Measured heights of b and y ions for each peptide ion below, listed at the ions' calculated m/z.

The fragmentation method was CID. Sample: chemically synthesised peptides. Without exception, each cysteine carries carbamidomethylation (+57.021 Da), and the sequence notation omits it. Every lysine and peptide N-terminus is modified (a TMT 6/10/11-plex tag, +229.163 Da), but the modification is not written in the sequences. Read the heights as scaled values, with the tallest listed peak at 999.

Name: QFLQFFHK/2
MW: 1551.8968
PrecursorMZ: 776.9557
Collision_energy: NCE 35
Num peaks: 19
358.229 579 b1
376.276 949 y1
404.239 20 y4++
468.269 10 y5++
505.297 569 b2
513.335 969 y2
524.811 30 y6++
589.321 90 b7++
598.345 220 y7++
618.381 749 b3
660.403 729 y3
746.440 999 b4
807.471 739 y4
893.508 669 b5
935.530 500 y5
1040.577 819 b6
1048.614 410 y6
1177.636 709 b7
1195.682 899 y7

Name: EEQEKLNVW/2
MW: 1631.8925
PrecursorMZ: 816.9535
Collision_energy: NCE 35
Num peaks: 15
359.213 60 b1
488.255 90 b2
551.811 180 b5++
608.353 210 b6++
616.314 50 b3
665.374 999 b7++
714.909 839 b8++
745.357 110 b4
888.550 100 y5
1017.593 40 y6
1102.615 20 b5
1145.652 60 y7
1215.698 30 b6
1274.694 80 y8
1329.741 10 b7

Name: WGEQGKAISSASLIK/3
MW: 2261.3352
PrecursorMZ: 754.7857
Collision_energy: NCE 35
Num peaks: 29
345.242 11 y4++
376.276 395 y1
416.250 99 b1
473.271 66 b2
489.360 340 y2
559.853 33 y9++
572.829 329 b6++
602.444 351 y3
608.348 538 b7++
664.890 999 b8++
689.476 329 y4
708.406 428 b9++
730.372 132 b4
738.482 110 y10++
760.513 88 y5
766.992 110 y11++
787.394 439 b5
830.957 922 b12++
847.545 274 y6
887.499 538 b13++
895.543 77 y13++
924.054 593 y14++
934.577 571 y7
944.041 241 b14++
1047.661 165 y8
1118.698 121 y9
1144.651 22 b6
1328.773 11 b8
1415.805 22 b9

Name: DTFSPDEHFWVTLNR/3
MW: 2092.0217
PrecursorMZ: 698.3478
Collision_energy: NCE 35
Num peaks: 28
289.162 30 y2
345.197 30 b1
402.246 60 y3
446.245 20 b2
468.259 10 y7++
503.294 320 y4
536.788 240 y8++
579.767 849 b8++
593.313 100 b3
601.309 420 y9++
602.362 569 y5
653.301 879 b9++
658.823 10 y10++
680.345 210 b4
707.349 40 y11++
746.341 250 b10++
750.865 10 y12++
788.441 999 y6
795.875 260 b11++
824.399 20 y13++
846.399 40 b12++
874.923 40 y14++
892.425 759 b6
935.510 669 y7
959.962 40 b14++
1021.468 450 b7
1072.569 30 y8
1158.526 30 b8

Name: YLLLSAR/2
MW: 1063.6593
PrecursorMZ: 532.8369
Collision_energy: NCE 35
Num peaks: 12
175.119 400 y1
246.156 60 y2
333.188 90 y3
393.234 470 b1
446.272 160 y4
506.318 460 b2
559.356 230 y5
619.402 899 b3
672.440 659 y6
732.486 999 b4
819.518 639 b5
890.555 270 b6

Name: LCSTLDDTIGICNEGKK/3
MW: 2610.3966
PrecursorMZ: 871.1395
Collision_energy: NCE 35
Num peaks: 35
343.254 145 b1
367.270 32 y2++
376.276 290 y1
395.781 242 y3++
503.285 129 b2
517.324 129 y5++
590.317 64 b3
597.339 290 y6++
682.392 564 y8++
691.365 161 b4
733.534 129 y2
738.934 242 y9++
789.458 999 y10++
790.555 387 y3
804.449 242 b5
904.485 177 y12++
919.476 741 b6
961.027 193 y13++
1011.551 113 y14++
1033.641 210 y5
1034.503 822 b7
1055.067 226 y15++
1118.571 419 b16++
1135.550 709 b8
1193.671 419 y6
1248.634 161 b9
1305.656 177 b10
1306.755 145 y7
1363.777 242 y8
1418.740 113 b11
1476.861 16 y9
1577.909 48 y10
1578.771 48 b12
1692.935 48 y11
1821.856 81 b14

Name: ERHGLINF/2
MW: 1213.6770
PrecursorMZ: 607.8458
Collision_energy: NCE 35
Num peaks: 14
280.129 30 y2
355.201 30 b4++
359.213 50 b1
411.743 110 b5++
468.285 220 b6++
506.297 20 y4
515.314 250 b2
525.306 999 b7++
563.319 20 y5
652.373 30 b3
700.378 60 y6
822.478 50 b5
856.479 70 y7
935.562 50 b6

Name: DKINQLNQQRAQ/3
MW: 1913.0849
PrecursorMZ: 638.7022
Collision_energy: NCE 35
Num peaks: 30
218.114 11 y2
345.197 366 b1
351.731 200 b2++
374.215 67 y3
408.273 211 b3++
429.233 33 y7++
465.295 511 b4++
493.262 78 y8++
502.273 155 y4
529.324 888 b5++
550.284 100 y9++
585.866 888 b6++
606.826 999 y10++
630.332 355 y5
642.887 33 b7++
702.455 33 b2
706.917 366 b8++
744.375 533 y6
770.946 311 b9++
785.455 621 y11++
815.539 67 b3
848.997 89 b10++
857.459 300 y7
884.515 55 b11++
929.582 44 b4
985.517 100 y8
1057.641 44 b5
1099.560 122 y9
1170.725 33 b6
1212.644 67 y10

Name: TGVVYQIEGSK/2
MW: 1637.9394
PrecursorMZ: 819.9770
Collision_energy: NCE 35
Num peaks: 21
331.218 160 b1
376.276 210 y1
388.239 320 b2
445.761 10 y6++
463.308 140 y2
487.308 929 b3
520.329 999 y3
586.376 879 b4
649.372 689 y4
749.440 450 b5
762.456 579 y5
877.498 619 b6
890.514 380 y6
990.582 410 b7
1053.578 989 y7
1119.625 609 b8
1152.646 619 y8
1176.646 80 b9
1251.715 70 y9
1263.678 120 b10
1308.736 250 y10

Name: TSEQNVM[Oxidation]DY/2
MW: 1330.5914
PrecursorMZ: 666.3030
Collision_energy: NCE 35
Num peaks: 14
297.108 190 y2
331.218 10 b1
418.250 20 b2
444.144 579 y3
543.212 80 y4
547.292 90 b3
657.255 619 y5
675.351 130 b4
785.313 50 y6
789.394 130 b5
888.462 999 b6
1001.388 20 y8
1035.498 360 b7
1150.525 80 b8